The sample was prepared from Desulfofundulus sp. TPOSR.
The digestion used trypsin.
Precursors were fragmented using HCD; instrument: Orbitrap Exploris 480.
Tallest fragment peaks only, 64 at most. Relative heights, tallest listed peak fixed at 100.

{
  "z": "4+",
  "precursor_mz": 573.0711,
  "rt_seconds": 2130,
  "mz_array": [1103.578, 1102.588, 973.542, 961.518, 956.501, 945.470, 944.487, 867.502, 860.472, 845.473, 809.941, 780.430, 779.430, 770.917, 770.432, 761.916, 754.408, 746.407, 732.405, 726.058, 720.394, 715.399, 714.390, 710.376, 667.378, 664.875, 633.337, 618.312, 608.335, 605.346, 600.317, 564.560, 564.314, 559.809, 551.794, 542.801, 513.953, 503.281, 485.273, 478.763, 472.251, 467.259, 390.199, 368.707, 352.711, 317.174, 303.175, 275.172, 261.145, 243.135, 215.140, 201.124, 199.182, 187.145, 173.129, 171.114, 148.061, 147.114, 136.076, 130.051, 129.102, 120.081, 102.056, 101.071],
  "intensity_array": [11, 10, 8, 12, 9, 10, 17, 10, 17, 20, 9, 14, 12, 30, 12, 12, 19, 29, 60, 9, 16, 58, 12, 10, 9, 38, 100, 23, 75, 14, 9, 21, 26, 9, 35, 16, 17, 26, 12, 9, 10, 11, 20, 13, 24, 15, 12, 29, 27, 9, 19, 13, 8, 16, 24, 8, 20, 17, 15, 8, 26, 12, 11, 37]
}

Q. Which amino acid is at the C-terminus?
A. K, lysine.

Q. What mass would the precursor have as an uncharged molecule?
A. 2288.255 Da, calculated as (m/z − 1.00728) × 4.

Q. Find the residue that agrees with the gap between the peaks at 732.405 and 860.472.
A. The match is glutamine (Q): gap 128.067, residue mass 128.059.

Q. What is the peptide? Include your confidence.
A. LARYEVQTLLEQVKDLDGAK
Confidence in the match: 99%
Lower-ranked matches: none in contention

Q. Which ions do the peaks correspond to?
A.
* 101.071 = Q immonium
* 102.056 = E immonium
* 129.102 = y1-H2O
* 136.076 = Y immonium
* 147.114 = y1
* 187.145 = internal-TL-CO
* 201.124 = y2-NH3
* 215.140 = internal-TL
* 243.135 = y5-H2O 2+
* 275.172 = y3
* 317.174 = b5 2+
* 390.199 = y4
* 472.251 = b8-H2O 2+
* 478.763 = y9-NH3 2+
* 485.273 = y5-H2O
* 503.281 = y5
* 551.794 = y10 2+
* 605.346 = a5
* 608.335 = y11 2+
* 618.312 = y6
* 633.337 = b5
* 664.875 = y12 2+
* 714.390 = b6-H2O
* 715.399 = y13 2+
* 726.058 = y19 3+
* 732.405 = b6
* 746.407 = y7
* 770.432 = y14-H2O 2+
* 770.917 = y14-NH3 2+
* 779.430 = y14 2+
* 845.473 = y8
* 860.472 = b7
* 944.487 = b8-NH3
* 956.501 = y9-NH3
* 961.518 = b8
* 973.542 = y9
* 1102.588 = y10

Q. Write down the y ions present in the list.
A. y1, y3, y4, y5, y6, y7, y8, y9, y10, y11, y12, y13, y14 and y19.

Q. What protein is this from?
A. Alanine--tRNA ligase (alaS, A0A1M6ID53, Desulfofundulus thermosubterraneus), residues 753 to 772.

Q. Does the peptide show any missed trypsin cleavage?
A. Cleavage was missed after R3 and K14, for a total of 2.